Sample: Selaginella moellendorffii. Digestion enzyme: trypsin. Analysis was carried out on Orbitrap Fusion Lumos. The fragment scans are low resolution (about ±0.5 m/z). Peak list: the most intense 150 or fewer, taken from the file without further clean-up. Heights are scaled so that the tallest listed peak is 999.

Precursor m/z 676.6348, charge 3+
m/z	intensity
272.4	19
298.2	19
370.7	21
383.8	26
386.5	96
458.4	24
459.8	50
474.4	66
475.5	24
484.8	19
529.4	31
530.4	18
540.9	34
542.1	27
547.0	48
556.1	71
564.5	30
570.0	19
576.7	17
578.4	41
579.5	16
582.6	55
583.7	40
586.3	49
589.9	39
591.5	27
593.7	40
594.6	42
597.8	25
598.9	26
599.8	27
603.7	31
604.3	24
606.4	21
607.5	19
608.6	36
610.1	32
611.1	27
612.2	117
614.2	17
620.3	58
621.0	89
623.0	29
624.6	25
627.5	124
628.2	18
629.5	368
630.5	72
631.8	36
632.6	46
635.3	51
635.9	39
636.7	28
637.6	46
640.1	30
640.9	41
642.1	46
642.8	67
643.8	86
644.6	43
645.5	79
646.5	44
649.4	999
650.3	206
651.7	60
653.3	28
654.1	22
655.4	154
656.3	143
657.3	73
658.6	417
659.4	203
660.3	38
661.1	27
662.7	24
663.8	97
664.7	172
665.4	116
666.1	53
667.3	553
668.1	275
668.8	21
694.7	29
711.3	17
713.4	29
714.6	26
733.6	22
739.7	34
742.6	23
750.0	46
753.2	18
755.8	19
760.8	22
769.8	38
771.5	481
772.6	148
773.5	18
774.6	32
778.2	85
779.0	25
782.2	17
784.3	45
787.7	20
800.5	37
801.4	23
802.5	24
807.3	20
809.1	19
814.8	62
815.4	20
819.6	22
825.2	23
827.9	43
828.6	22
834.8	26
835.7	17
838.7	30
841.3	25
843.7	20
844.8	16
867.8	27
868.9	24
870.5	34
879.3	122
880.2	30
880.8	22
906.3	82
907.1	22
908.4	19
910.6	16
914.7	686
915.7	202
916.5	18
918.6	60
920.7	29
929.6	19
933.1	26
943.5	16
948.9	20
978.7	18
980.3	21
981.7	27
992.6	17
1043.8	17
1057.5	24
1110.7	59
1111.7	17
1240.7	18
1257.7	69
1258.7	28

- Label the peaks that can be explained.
  386.5 y7^2+, 629.5 b11^2+, 771.5 y7, 772.6 y7 M+1, 778.2 b14^2+, 879.3 y15^2+, 914.7 y16^2+

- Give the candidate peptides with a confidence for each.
  SIAEEAHENEM[+15.9949]PAEPETK (very strong, 99%)

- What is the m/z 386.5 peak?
  At m/z 386.5: y7^2+, corresponding to the last 7 residues (PAEPETK), charge 2+.

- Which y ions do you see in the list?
  y7, y15 and y16.

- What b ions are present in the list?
  b11 and b14.

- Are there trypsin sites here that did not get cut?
  None.